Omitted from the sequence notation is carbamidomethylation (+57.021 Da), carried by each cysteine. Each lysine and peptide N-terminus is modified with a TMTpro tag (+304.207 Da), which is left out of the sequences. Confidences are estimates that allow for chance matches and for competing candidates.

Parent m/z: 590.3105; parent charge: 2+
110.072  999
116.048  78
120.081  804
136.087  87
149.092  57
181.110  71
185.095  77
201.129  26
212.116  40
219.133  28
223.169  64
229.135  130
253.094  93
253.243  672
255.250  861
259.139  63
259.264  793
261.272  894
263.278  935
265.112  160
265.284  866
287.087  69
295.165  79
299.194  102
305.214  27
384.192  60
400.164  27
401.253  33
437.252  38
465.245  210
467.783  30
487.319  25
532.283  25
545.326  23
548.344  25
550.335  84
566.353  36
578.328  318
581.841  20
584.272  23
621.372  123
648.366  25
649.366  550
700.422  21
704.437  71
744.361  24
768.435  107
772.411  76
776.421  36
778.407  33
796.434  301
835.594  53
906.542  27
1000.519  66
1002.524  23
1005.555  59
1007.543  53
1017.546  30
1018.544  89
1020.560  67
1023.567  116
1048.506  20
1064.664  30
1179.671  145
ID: CLAFHDI - 90%
Modifications: only the fixed ones
Elemental formula: C47[13C]7H83N11[15N]2O14S
Monoisotopic mass: 1178.6079 Da
Precursor mass error: -1.2 ppm
Matched intensity: 33%
Bonds covered: 4 of 6
Precursor neutral mass: 1178.606 Da
Cleavage: one end was not made by the enzyme
Fragment matches:
* 110.07 = imm H
* 120.08 = imm F
* 305.21 = cleaved tag
* 384.19 = y3
* 400.16 = internal FHD
* 437.25 = a1
* 465.25 = b1
* 550.34 = a2
* 578.33 = b2
* 621.37 = a3
* 649.37 = b3
* 768.44 = a4
* 796.43 = b4

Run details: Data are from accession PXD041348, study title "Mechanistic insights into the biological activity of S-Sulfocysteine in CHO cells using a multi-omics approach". Sample: Cricetulus griseus. Experimental condition: run type: fraction series; strain: CHO-K1 GS; material: cells; extract: tryptic peptides, high pH reversed-phase fraction; fraction: fraction 3. Proteins were digested with trypsin. The mass spectrometer was timsTOF Pro.